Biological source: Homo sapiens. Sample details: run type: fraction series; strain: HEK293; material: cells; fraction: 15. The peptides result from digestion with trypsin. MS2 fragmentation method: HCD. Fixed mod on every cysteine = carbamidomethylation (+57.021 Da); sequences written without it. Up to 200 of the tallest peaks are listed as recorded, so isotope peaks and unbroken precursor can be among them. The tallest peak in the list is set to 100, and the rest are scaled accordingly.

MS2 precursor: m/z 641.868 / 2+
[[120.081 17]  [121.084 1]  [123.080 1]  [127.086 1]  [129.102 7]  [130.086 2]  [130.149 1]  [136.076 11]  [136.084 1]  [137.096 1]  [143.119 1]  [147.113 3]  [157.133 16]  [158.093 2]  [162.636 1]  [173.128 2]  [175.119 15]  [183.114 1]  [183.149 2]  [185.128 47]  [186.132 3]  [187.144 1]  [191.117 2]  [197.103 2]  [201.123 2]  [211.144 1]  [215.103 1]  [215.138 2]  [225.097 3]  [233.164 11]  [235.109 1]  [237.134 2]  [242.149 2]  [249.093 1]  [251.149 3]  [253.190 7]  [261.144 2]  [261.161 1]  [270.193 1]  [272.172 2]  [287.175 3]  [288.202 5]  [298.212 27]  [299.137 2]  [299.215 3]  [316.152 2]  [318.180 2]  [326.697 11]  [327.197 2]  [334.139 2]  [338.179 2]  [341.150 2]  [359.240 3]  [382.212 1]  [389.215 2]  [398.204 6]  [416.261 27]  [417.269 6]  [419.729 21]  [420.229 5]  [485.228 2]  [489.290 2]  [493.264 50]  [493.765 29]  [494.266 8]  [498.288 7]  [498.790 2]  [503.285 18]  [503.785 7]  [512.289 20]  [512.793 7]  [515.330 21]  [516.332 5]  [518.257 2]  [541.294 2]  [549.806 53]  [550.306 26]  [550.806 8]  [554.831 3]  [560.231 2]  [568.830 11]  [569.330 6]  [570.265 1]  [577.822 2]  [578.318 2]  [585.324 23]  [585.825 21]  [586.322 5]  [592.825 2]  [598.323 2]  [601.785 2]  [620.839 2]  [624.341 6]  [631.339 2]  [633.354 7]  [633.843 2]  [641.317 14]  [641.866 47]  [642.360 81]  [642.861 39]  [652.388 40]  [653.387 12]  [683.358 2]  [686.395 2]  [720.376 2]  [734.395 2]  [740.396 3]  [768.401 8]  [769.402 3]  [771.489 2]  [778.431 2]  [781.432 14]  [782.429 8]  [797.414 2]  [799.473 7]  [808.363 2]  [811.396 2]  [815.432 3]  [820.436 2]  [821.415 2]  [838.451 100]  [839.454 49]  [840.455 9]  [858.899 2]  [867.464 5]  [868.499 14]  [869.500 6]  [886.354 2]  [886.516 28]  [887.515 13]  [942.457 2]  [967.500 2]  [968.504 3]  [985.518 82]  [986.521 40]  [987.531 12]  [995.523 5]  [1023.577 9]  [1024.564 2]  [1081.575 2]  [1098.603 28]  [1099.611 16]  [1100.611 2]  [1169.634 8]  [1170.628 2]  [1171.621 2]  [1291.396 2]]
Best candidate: LALFGEHVGALR
Certainty: 99%
Explained intensity: 69%
Protein match: RNA polymerase II-associated protein 1 (RPAP1, Q9BWH6)
Protein positions: 1246-1257
Protein's organism: Homo sapiens
Observed mass: 1281.721 Da
Residues the ladder does not order: none
Fragment matches:
838.45	y8
985.52	y9
549.81	y10^2+
493.26	y9^2+
839.45	y8 13C
185.13	b2
641.87	parent^2+
986.52	y9 13C
652.39	y6
493.77	y9^2+ 13C
1098.60	y10
298.21	b3
416.26	y4
550.31	y10^2+ 13C
585.32	y11^2+
585.83	y11^2+ 13C
419.73	y8^2+
515.33	y5
120.08	F immonium
157.13	a2
1099.61	y10 13C
175.12	y1
781.43	y7
653.39	y6 13C
987.53	y9 13C2
326.70	y6^2+
233.16	int(LF-28)
840.46	y8 13C2
550.81	y10^2+ 13C2
768.40	b7
1169.63	y11
782.43	y7 13C
494.27	y9^2+ 13C2
633.35	parent-17^2+
417.27	y4 13C
420.23	y8^2+ 13C
995.52	b10
586.32	y11^2+ 13C2
867.46	b8
288.20	y2
516.33	y5 13C
769.40	b7 13C
186.13	b2 13C
299.22	b3 13C
359.24	y3
820.44	y8-18
1170.63	y11 13C
967.50	y9-18
541.29	y10-17^2+
1100.61	y10 13C2
242.15	int(GAL)
334.14	int(FGE)
158.09	y1-17
389.22	int(ALFG)
318.18	int(LFG)
1081.58	y10-17
327.20	y6^2+ 13C
237.13	int(HV)
631.34	b6
270.19	y2-18
382.21	y7-18^2+
261.16	int(LF)
121.08	F immonium 13C